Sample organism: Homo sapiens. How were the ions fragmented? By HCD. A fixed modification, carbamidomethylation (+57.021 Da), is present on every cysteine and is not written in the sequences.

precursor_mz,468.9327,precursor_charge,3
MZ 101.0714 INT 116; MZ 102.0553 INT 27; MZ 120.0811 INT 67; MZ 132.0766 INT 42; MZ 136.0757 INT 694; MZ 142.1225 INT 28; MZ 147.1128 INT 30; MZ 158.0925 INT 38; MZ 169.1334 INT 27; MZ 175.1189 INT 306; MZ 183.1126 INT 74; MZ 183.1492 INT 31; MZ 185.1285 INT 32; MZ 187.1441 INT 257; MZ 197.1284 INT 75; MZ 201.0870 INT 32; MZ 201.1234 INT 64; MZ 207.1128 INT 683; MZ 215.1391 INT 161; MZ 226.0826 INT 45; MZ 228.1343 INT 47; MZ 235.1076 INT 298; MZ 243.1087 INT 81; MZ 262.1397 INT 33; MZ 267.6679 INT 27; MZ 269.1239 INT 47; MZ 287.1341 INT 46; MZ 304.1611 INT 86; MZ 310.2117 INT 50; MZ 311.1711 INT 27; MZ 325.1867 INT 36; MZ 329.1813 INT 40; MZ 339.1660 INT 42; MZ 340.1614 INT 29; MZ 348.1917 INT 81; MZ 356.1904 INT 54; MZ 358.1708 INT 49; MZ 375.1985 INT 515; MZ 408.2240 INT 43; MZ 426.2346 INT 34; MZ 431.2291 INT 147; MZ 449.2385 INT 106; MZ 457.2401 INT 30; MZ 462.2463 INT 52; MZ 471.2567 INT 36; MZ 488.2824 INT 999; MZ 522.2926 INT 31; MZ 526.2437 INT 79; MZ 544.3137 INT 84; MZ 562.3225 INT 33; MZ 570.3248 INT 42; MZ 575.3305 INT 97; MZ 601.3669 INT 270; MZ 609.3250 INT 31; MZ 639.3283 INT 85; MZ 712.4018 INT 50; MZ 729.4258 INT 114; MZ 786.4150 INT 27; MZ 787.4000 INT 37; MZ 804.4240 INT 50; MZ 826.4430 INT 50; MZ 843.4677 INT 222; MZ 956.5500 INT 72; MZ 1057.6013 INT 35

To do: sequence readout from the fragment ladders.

Precursor record: m/z 468.9327 | charge 3+ | neutral mass 1403.776 Da.

Reading from the C-terminal end, the y series starts at water plus a proton (19.018):
y1 175.1189: +156.1011 = R
y2 304.1611: +129.0422 = E
y3 375.1985: +71.0374 = A
y4 488.2824: +113.0839 = L/I
y5 601.3669: +113.0845 = L/I
y6 729.4258: +128.0589 = Q
y7 843.4677: +114.0419 = N
y8 956.5500: +113.0823 = L/I
y9 1057.6013: +101.0513 = T
Remaining mass between the last y ion and MH+: 347.18 = a gap that this step does not resolve

b series read N-terminus first; origin at a proton (1.007):
b2 235.1076: +234.1003 = a gap consistent with A + Y, or F + S, or H + P
b3 348.1917: +113.0841 = L/I
b4 449.2385: +101.0468 = T
b5 562.3225: +113.0840 = L/I
b7 804.4240: +242.1015 = a gap consistent with N + Q

The steps fix <234.1003>LTLNQLLAER, where a mass stands for residues that they leave open. Any L could be I.

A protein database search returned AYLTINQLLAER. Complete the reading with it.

AY weighs 234.100, for the gap of 234.1003.
Total: 1403.777 Da calculated, 1403.776 Da from the precursor.

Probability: 99%
Explained peaks:
imm. Q	101.0714
imm. E	102.0553
imm. Y	136.0757
y1-NH3	158.0925
y1	175.1189
internal LA	185.1285
internal LT-CO	187.1441
internal LT-H2O	197.1284
internal AE	201.0870
a2	207.1128
internal LT	215.1391
internal IN	228.1343
b2	235.1076
internal NQ	243.1087
y2-NH3	287.1341
y2	304.1611
internal TIN-H2O	311.1711
internal TIN	329.1813
b3	348.1917
internal INQ	356.1904
y3-NH3	358.1708
y3	375.1985
b4-H2O	431.2291
b4	449.2385
internal TINQ	457.2401
y4-NH3	471.2567
y4	488.2824
b5-H2O	544.3137
b5	562.3225
y5	601.3669
y6-NH3	712.4018
y6	729.4258
b7-H2O	786.4150
b7-NH3	787.4000
b7	804.4240
y7-NH3	826.4430
y7	843.4677
y8	956.5500
y9	1057.6013